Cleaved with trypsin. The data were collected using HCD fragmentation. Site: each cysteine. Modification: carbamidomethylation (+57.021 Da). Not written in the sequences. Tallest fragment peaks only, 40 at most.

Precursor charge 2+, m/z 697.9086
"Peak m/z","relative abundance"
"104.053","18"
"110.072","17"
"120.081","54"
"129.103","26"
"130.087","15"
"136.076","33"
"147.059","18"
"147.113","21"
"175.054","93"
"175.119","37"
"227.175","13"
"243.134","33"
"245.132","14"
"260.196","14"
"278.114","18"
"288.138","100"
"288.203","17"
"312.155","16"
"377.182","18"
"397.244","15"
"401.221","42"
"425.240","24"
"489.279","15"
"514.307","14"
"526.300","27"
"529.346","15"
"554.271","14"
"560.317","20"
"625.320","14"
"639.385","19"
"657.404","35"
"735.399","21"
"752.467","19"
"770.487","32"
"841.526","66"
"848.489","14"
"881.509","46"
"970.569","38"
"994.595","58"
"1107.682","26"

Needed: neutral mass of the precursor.
1393.803 Da, where the mass equals 2 times (m/z − 1.00728).

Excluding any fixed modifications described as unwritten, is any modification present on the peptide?
Yes, the peptide bears carbamylation on the N-terminus.

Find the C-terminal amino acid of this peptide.
K (lysine).

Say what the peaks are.
147.113 (y1 +K), 260.196 (y2 +I), 526.300 (y4 +HE), 639.385 (y5 +L), 752.467 (y6 +I), 881.509 (y7 +E), 994.595 (y8 +L), 1107.682 (y9 +L), 175.054 (b1 +[+43.0058]-M), 288.138 (b2 +L), 401.221 (b3 +L), 514.307 (b4 +L), 129.103 (y1-H2O), 130.087 (y1-NH3), 147.059 (a1), 227.175 (int(LL)), 243.134 (int(LE)), 104.053 (immonium M), 110.072 (immonium H)

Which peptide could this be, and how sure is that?
[+43.0058]-MLLLEILHEIK
Est. probability: 99%
Not ruled out: none found